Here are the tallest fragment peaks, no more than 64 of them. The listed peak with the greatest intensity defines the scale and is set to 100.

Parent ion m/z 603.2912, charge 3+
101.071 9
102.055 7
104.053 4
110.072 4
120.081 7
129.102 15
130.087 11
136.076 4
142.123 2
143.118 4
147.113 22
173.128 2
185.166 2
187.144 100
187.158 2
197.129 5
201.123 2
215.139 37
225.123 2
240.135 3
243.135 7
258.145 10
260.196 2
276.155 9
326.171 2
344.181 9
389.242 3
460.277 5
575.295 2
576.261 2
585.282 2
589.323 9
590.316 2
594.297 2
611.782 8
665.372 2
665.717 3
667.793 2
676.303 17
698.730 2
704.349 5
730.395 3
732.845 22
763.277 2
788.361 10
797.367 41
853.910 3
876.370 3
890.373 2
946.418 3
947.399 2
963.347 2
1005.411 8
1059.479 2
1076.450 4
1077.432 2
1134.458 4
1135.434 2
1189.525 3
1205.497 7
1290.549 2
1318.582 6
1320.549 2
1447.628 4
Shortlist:
1. TLEIEACRGMN[Deamidated]EALEK | very high, 99%
Elemental formula: C74H126N20O28S2
Error: +1.4 ppm
Explained intensity: 75%
Cleavages seen: 12 of 15
Protein: Neurofilament light polypeptide (Nefl, P08551)
Residues whose order the peaks leave open: C7-M10
Explained peaks: 187.144 is a2+ | 797.367 is y14++ | 215.139 is b2+ | 147.113 is y1+ | 732.845 is y13++ | 676.303 is y12++ | 129.102 is y1-H2O+ | 130.087 is y1-NH3+ | 258.145 is y2-H2O+ | 788.361 is y14-H2O++ | 276.155 is y2+ | 589.323 is y5+ | 344.181 is b3+ | 611.782 is y11++ | 102.055 is imm(E) | 243.135 is internal LE | 704.349 is y6+ | 197.129 is b2-H2O+ | 460.277 is y4+ | 104.053 is imm(M) | 389.242 is y3+ | 853.910 is y15++ | 667.793 is y12-NH3++ | 576.261 is y10++ | 326.171 is b3-H2O+ | 225.123 is internal LE-H2O

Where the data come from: Sample from Mus musculus. Sample conditions: strain: C57BL/10J; extract: SDS lysate, MED FASP LysC and trypsin digest. The protein sample was treated with trypsin for digestion. Fragmentation was carried out by HCD, with Q Exactive HF as the instrument.